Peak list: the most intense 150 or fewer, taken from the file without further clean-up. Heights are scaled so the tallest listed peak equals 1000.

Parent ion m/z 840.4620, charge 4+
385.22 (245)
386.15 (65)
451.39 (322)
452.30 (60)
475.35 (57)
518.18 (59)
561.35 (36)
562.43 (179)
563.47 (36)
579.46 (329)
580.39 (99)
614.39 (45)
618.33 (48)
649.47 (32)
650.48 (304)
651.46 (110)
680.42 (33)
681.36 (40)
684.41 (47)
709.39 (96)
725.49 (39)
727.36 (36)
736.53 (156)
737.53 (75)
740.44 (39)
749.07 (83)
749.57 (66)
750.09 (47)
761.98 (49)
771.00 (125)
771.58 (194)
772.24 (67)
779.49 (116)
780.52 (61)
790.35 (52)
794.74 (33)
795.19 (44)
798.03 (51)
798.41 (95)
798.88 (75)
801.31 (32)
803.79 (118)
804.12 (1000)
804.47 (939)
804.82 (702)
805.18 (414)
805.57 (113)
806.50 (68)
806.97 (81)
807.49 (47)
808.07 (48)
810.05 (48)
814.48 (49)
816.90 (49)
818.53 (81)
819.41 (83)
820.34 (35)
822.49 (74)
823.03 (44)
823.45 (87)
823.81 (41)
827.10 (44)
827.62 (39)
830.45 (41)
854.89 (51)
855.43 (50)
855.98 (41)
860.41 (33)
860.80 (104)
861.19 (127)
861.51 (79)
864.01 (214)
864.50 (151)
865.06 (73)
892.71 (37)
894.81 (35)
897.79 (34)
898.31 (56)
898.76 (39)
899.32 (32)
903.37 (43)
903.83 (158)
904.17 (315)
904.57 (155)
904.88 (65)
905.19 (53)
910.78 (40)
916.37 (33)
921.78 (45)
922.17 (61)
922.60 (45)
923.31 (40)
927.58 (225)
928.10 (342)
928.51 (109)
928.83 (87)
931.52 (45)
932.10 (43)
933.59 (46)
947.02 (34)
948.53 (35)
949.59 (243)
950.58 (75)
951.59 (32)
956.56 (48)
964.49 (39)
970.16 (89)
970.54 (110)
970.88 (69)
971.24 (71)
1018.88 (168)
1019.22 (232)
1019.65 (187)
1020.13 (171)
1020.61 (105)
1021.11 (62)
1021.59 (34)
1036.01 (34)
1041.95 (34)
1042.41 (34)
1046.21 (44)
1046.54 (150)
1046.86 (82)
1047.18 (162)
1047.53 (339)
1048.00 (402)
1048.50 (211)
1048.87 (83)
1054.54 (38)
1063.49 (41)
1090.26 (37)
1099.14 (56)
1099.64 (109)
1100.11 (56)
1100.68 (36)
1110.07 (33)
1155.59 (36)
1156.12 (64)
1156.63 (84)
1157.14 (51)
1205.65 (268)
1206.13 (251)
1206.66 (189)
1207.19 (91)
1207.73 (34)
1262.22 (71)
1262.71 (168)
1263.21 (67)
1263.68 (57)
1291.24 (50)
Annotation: 451.39 (y1+), 579.46 (y2+), 650.48 (y3+), 779.49 (y4+), 949.59 (y6+), 803.79 (y17+++), 736.53 (b4+), 864.50 (b5+), 749.07 (b8++), 864.01 (b10++), 1205.65 (b17++), 562.43 (y2-NH3+), 818.53 (y5-H2O+), 933.59 (b6-H2O+), 452.30 (y1+ isotope), 563.47 (y2-NH3+ isotope), 580.39 (y2+ isotope), 651.46 (y3+ isotope), 737.53 (b4+ isotope), 780.52 (y4+ isotope), 950.58 (y6+ isotope)
Best hit: [+304.2054]-NGFIQSLK[+304.2054]DDPSQSANVLGEAQK[+304.2054]
Confidence: near certain
Could also be: n/a
Formula: C125[13C]21H240N39[15N]3O47 | Calculated monoisotopic mass: 3357.8297 Da | Precursor error: -3.2 ppm | Share of listed intensity explained: 19% | Cleavages seen: 10 of 22 | Organism: Staphylococcus aureus | Order not shown by the fragments: N1-I4, L7-K8, P11-V17, L18-G19

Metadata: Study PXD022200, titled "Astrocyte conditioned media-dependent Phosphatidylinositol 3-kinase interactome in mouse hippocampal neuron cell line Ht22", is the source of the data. Origin (species): Mus musculus. The study asks which proteins bind neuronal PI3K in response to astrocyte-secreted signals. Sample conditions: strain: Ht22; material: cells; extract: PI3K p85 immunoprecipitate; mixed channels: astrocyte conditioned media x3, cell-free media x3, blocking-peptide negative control. Enzyme: trypsin. How were the spectra acquired? On Orbitrap Fusion, using CID. The fragment scans are low resolution (about ±0.5 m/z).